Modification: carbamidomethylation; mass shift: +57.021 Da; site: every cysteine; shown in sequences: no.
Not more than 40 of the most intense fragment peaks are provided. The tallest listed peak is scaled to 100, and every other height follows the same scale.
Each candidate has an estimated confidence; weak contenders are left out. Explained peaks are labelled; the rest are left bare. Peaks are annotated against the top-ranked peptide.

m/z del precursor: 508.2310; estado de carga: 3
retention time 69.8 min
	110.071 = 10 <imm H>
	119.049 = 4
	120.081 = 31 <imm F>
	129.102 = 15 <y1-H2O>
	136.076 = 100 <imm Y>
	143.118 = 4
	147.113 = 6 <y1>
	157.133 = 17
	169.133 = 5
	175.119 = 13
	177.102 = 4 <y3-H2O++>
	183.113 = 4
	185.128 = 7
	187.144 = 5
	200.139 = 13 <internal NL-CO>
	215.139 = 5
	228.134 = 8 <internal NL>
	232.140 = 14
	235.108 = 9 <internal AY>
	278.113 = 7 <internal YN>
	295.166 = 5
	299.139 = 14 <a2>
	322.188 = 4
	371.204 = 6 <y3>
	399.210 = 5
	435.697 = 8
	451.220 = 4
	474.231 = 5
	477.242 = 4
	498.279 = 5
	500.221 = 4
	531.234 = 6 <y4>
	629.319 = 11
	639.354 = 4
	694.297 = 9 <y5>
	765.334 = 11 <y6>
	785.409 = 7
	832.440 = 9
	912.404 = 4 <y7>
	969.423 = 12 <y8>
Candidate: YYNLGFAYCHSK
Probability correct: 0.99
Mods: only the fixed ones | Monoisotopic mass: 1521.6711 Da | Precursor mass error: +0.1 ppm | Share of listed intensity explained: 64% | Bond coverage: 7 of 11 | Source protein: Retinol dehydrogenase 12 (RDH12, P59837) | Location: 193-204 | Protein's organism: Bos taurus | Neutral mass: 1521.671 Da | Residues whose order the peaks leave open: Y1-L4, H10-S11

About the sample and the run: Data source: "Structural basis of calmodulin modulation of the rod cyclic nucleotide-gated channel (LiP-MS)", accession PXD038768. Sample source (organism): Bos taurus. Experimental condition: material: rod outer segment membranes. Digested with trypsin. Tandem mass spectra were obtained on Orbitrap Exploris 480 by means of HCD fragmentation.